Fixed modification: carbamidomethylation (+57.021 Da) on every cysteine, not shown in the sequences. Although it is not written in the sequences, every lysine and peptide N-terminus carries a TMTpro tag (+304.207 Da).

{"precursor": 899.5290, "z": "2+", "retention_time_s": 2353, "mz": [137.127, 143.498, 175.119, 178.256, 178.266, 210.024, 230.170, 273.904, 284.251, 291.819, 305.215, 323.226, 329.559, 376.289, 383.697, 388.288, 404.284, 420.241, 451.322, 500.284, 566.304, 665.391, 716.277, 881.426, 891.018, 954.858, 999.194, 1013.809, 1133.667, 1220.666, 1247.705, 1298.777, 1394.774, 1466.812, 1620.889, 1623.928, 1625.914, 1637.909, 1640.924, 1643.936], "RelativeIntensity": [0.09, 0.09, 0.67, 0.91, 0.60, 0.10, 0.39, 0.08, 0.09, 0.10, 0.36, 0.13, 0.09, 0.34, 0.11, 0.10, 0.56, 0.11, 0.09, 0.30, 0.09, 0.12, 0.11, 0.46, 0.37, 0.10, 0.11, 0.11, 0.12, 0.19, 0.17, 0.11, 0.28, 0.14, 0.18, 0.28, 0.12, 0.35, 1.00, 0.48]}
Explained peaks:
| m/z | ion |
|---|---|
| 175.119 | y1+ |
| 305.215 | whole tag |
| 376.289 | a1+ |
| 404.284 | b1+ |
| 500.284 | y4+ |
| 665.391 | b3+ |
| 891.018 | precursor-NH3++ |
| 1133.667 | y8+ |
| 1247.705 | y9+ |
| 1298.777 | b7+ |
| 1394.774 | y10+ |
| 1623.928 | b10+ |
Sequence: VFNGSGKPIDR
Match confidence: confident
Mods: only the fixed ones
Formula: C68[13C]14H134N18[15N]4O22
Protein match: V-type proton ATPase subunit B, brain isoform (Atp6v1b2, P62814)
Observed mass: 1797.043 Da
Order taken from the database: G4-K7, P8-D10

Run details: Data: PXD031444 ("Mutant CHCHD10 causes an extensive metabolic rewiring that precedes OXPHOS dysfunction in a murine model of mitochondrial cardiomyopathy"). Taxonomy: Mus musculus. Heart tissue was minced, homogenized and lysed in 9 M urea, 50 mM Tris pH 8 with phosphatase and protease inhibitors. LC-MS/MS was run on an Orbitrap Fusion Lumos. Protease used: trypsin. Mass spectrometer: Orbitrap Fusion Lumos. Fragmentation method: HCD.